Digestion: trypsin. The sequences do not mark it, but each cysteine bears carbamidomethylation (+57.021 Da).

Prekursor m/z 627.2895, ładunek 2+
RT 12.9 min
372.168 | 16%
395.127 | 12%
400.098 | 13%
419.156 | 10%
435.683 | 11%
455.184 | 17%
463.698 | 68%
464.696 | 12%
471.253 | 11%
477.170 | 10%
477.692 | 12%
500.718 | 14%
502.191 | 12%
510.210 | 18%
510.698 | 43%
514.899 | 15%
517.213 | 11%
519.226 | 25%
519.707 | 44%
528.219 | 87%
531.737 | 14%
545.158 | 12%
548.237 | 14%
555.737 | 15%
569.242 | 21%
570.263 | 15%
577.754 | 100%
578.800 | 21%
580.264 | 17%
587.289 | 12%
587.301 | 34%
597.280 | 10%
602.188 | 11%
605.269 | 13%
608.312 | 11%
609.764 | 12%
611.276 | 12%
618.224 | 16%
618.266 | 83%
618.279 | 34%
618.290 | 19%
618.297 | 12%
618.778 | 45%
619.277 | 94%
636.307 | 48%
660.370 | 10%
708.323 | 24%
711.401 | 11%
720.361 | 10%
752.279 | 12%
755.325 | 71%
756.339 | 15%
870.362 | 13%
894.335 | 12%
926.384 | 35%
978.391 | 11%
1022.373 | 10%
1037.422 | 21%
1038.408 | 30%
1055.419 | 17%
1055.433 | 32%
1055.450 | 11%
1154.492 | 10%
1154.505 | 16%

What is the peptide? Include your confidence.
VVEGNHTVY(ph)R
Confidence: very strong, 99%

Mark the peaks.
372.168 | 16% none
395.127 | 12% none
400.098 | 13% none
419.156 | 10% none
435.683 | 11% none
455.184 | 17% y7-NH3^2
463.698 | 68% y7^2
464.696 | 12% none
471.253 | 11% none
477.170 | 10% none
477.692 | 12% none
500.718 | 14% none
502.191 | 12% none
510.210 | 18% none
510.698 | 43% none
514.899 | 15% none
517.213 | 11% y3
519.226 | 25% none
519.707 | 44% y8-NH3^2
528.219 | 87% y8^2
531.737 | 14% none
545.158 | 12% none
548.237 | 14% none
555.737 | 15% none
569.242 | 21% y9-NH3^2
570.263 | 15% none
577.754 | 100% y9^2
578.800 | 21% none
580.264 | 17% none
587.289 | 12% none
587.301 | 34% none
597.280 | 10% none
602.188 | 11% none
605.269 | 13% none
608.312 | 11% a6
609.764 | 12% none
611.276 | 12% none
618.224 | 16% none
618.266 | 83% y4
618.279 | 34% prec-H2O^2
618.290 | 19% none
618.297 | 12% b6-H2O
618.778 | 45% prec-NH3^2
619.277 | 94% b6-NH3
636.307 | 48% b6
660.370 | 10% none
708.323 | 24% none
711.401 | 11% none
720.361 | 10% none
752.279 | 12% none
755.325 | 71% y5
756.339 | 15% none
870.362 | 13% none
894.335 | 12% none
926.384 | 35% y7
978.391 | 11% none
1022.373 | 10% none
1037.422 | 21% y8-H2O
1038.408 | 30% y8-NH3
1055.419 | 17% none
1055.433 | 32% y8
1055.450 | 11% none
1154.492 | 10% none
1154.505 | 16% y9

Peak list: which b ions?
b6.